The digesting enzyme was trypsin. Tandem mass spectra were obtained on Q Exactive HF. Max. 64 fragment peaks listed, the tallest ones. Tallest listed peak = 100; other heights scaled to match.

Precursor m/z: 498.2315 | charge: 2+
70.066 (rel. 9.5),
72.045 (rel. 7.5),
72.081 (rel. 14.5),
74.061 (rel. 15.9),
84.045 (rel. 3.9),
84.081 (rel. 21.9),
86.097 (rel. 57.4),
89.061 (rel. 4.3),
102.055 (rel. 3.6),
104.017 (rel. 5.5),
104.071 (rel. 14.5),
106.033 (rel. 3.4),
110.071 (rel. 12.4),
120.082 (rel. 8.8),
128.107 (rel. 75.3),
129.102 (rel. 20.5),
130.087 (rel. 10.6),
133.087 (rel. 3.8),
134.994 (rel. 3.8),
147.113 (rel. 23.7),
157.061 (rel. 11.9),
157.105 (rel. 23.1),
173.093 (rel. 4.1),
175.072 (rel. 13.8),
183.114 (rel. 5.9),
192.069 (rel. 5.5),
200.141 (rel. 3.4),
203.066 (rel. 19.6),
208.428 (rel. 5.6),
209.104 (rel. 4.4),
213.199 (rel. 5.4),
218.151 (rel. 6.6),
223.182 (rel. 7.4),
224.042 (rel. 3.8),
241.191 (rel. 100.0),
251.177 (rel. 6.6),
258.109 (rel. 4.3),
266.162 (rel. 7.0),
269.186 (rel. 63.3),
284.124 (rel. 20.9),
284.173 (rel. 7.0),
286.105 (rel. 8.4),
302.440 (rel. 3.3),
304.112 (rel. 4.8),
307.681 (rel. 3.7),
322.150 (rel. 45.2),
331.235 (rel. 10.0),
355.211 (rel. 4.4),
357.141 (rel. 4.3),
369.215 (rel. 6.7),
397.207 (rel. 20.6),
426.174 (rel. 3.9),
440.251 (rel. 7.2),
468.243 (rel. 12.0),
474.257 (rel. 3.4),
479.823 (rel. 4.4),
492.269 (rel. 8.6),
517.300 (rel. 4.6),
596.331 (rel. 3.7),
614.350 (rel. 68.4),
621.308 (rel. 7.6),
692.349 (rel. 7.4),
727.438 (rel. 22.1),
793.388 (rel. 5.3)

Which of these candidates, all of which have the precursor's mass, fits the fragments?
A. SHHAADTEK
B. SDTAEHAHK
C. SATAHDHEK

Candidate B. b and y ions with a match: 1 for A, 10 for B and 1 for C.

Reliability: high
Ions assigned: {"147.11": "y1", "284.17": "y2", "355.21": "y3", "492.27": "y4", "621.31": "y5", "692.35": "y6", "793.39": "y7", "397.21": "y7^2", "203.07": "b2", "304.11": "b3", "129.10": "y1-18", "130.09": "y1-17", "266.16": "y2-18", "474.26": "y4-18", "286.11": "b3-18", "357.14": "b4-18", "175.07": "a2", "74.06": "T immonium", "84.05": "E-18 immonium", "84.08": "K-17 immonium", "102.06": "E immonium", "110.07": "H immonium"}